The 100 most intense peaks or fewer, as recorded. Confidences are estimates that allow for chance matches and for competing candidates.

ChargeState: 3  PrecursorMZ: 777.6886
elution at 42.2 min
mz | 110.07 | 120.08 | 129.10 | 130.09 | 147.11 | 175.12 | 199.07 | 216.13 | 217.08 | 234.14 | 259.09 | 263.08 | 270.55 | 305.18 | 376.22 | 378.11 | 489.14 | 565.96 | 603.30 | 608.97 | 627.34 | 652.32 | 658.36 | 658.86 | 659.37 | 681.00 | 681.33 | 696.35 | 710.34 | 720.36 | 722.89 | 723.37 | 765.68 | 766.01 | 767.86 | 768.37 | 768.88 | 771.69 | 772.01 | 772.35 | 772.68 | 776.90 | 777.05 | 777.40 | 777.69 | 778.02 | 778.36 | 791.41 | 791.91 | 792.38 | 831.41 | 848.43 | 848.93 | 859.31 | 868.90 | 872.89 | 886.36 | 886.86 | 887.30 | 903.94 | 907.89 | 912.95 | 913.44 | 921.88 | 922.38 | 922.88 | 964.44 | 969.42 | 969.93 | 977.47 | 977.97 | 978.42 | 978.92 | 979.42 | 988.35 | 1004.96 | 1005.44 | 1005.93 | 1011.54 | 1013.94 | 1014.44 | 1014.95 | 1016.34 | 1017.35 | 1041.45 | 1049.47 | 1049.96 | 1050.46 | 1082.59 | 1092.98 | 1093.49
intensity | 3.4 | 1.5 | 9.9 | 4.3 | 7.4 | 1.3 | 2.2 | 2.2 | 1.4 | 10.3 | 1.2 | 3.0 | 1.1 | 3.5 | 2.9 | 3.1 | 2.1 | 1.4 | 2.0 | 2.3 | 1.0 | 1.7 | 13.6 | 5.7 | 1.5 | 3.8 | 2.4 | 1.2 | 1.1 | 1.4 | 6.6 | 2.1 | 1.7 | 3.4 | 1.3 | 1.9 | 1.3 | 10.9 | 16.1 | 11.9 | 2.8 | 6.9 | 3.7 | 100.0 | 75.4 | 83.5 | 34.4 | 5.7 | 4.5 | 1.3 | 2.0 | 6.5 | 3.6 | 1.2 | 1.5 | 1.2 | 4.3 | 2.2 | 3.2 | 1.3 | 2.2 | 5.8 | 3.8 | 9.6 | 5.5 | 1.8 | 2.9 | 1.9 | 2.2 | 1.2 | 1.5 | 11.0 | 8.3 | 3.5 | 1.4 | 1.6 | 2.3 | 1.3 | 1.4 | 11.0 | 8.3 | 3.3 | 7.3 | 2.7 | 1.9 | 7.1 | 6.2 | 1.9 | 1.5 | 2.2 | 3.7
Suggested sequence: C(+39.99)FSEENHEPLRTQC(+57.02)ALAASK [70%]
Precursor neutral mass: 2330.044 Da
What each peak is: 110.07 -> imm H, 120.08 -> imm F, 129.10 -> y1-H2O, 130.09 -> y1-NH3, 147.11 -> y1, 199.07 -> internal SE-H2O, 216.13 -> y2-H2O, 217.08 -> internal SE, 234.14 -> y2, 259.09 -> internal EE, 263.08 -> a2, 305.18 -> y3, 376.22 -> y4, 378.11 -> b3, 489.14 -> b4-H2O, 658.36 -> y12++, 658.86 -> y12++ iso1, 659.37 -> y12++ iso2, 681.00 -> y18+++, 681.33 -> y18+++ iso1, 722.89 -> y13++, 771.69 -> p-H2O+++, 772.01 -> p-H2O+++ iso1, 772.35 -> p-H2O+++ iso2, 772.68 -> p-H2O+++ iso3, 777.69 -> p+++, 778.02 -> p+++ iso1, 778.36 -> p+++ iso2, 791.41 -> y14++, 791.91 -> y14++ iso1, 831.41 -> y8-NH3, 848.43 -> y8, 859.31 -> a7, 886.36 -> b14++, 886.86 -> b14++ iso1, 887.30 -> b7, 903.94 -> y16-H2O++, 912.95 -> y16++, 921.88 -> b15++, 922.38 -> b15++ iso1, 922.88 -> b15++ iso2, 969.42 -> b16-H2O++, 969.93 -> b16-H2O++ iso1, 977.47 -> y17++, 977.97 -> y17++ iso1, 978.42 -> b16++, 978.92 -> b16++ iso1, 979.42 -> b16++ iso2, 988.35 -> a8, 1005.44 -> b17-NH3++, 1005.93 -> b17-NH3++ iso1, 1013.94 -> b17++, 1016.34 -> b8, 1017.35 -> b8 iso1, 1049.47 -> b18++, 1092.98 -> b19++, 1093.49 -> b19++ iso1

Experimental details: Species in the dataset: Homo sapiens and Mus musculus. Experimental condition: strain: C57BL/6; material: cerebellum; genotype: wild type; extract: whole tissue lysate (8 M urea); method: Orbitrap Exploris 480. Enzymatic digestion was performed using trypsin. The fragments were produced by HCD.